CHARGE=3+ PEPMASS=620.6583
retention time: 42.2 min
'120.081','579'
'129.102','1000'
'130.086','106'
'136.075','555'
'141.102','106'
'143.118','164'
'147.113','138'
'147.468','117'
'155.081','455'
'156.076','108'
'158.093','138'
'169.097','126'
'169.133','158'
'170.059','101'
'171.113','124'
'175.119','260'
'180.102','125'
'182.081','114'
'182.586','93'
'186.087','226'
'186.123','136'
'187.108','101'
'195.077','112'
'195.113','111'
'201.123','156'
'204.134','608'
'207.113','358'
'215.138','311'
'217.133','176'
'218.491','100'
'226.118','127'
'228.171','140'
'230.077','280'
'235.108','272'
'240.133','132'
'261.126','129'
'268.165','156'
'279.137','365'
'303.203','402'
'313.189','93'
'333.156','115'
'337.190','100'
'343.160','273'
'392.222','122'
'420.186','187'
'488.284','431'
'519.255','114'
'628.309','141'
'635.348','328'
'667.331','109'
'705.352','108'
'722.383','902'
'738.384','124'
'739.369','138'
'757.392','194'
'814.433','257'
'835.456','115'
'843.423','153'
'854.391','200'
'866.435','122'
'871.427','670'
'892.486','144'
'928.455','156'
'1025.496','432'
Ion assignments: 120.081 imm. F; 129.102 y1-H2O; 130.086 y1-NH3; 147.113 y1; 186.123 y2-H2O; 187.108 y2-NH3; 204.134 y2; 226.118 b2-H2O; 268.165 int. PGI; 303.203 y3; 333.156 int. FGQ; 420.186 int. SFGQ; 488.284 y5; 635.348 y6; 705.352 y7-NH3; 722.383 y7; 739.369 b6-H2O; 757.392 b6; 835.456 y8; 854.391 b7-NH3; 871.427 b7; 892.486 y9; 1025.496 b9
ID: DKVREENPGISFGQVGK, 0.99
Modifications: none | Calculated monoisotopic mass: 1858.9537 Da | Precursor error: -0.4 ppm

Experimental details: Sample details: material: conidial surface peptides (trypsin shaving); medium: potato dextrose agar. Enzymatic digestion was performed using trypsin. Analysis was carried out on Q Exactive HF.